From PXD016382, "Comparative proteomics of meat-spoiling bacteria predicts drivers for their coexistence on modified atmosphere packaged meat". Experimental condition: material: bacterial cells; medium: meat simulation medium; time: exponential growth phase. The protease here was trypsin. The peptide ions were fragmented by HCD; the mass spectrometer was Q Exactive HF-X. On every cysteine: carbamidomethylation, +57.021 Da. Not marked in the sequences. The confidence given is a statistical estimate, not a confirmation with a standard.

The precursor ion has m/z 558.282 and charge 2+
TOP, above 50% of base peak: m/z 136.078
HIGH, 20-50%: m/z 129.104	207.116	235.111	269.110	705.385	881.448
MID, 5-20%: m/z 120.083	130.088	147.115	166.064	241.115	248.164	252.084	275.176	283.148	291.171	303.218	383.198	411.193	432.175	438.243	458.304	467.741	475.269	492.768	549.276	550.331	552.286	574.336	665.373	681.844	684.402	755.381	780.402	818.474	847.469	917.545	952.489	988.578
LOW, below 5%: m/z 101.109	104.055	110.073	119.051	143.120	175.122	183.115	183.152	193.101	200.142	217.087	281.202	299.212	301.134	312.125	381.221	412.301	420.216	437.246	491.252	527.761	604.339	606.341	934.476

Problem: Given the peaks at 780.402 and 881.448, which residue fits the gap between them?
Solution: The gap comes to 101.046. The residue that fits is threonine (T), residue mass 101.048.

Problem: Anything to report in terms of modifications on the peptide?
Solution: The answer is no.

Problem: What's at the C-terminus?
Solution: Lysine, symbol K.

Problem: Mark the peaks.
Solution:
ion	m/z
immonium K	101.109
y1-H2O+	129.104
y1-NH3+	130.088
immonium Y	136.078
y1+	147.115
a2+	207.116
internal TD	217.087
b2+	235.111
y3+	275.176
y4+	438.243
y9-H2O++	467.741
precursor-H2O++	549.276
y5+	552.286
y6+	665.373
y7+	780.402
y8+	881.448
y9-H2O+	934.476
y9+	952.489

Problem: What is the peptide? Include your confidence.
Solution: YATDINYGAK
Reliability: 99%
Apparently also in the isolation window: KAVITLAEGSK, 2+, precursor 558.84. Ions: b2+ 200.142, y3+ 291.171, b3+ 299.212, b4+ 412.301, y4+ 420.216, y5+ 491.252, y6+ 604.339, y7+ 705.385, y8+ 818.474, y9+ 917.545, y10+ 988.578